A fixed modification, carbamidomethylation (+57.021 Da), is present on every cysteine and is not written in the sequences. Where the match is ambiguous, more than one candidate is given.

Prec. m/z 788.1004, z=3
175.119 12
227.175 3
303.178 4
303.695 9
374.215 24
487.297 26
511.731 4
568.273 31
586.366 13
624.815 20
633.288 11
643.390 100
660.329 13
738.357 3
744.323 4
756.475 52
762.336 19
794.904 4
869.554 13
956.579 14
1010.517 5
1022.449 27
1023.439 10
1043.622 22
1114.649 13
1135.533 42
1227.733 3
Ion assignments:
175.119  y1
227.175  LL internal
303.178  y2
374.215  y3
487.297  y4
586.366  y5
633.288  b6
643.390  y6
744.323  b7-H2O
756.475  y7
762.336  b7
869.554  y8
956.579  y9
1022.449  b9
1043.622  y10
1114.649  y11
1135.533  b10
1227.733  y12
Best match: LTDM(+15.99)GVEPYLLASSLLGVLAQR, 99%
Modifications: oxidation on M4
Elemental formula: C105H176N26O33S
Share of listed intensity explained: 80%
Bonds covered: 15 of 21
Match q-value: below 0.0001
Order taken from the database: L1-V6, P8-Y9

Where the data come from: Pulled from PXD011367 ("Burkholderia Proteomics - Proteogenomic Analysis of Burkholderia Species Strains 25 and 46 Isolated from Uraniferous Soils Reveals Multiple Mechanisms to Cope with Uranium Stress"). The biological source of the sample is Burkholderia sp. H5.7(2011). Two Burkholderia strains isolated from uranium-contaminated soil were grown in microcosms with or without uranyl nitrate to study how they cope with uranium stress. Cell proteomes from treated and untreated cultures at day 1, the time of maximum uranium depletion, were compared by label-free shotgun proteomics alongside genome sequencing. Experimental condition: strain: SRS-46; genome: SAMN08567954; material: cells; treatment: untreated (no uranium); dose: 0 µM uranium; time: 1 day; medium: 4 M medium with 0.04% yeast extract. The proteins had been digested by trypsin. The instrument in this experiment was Q Exactive.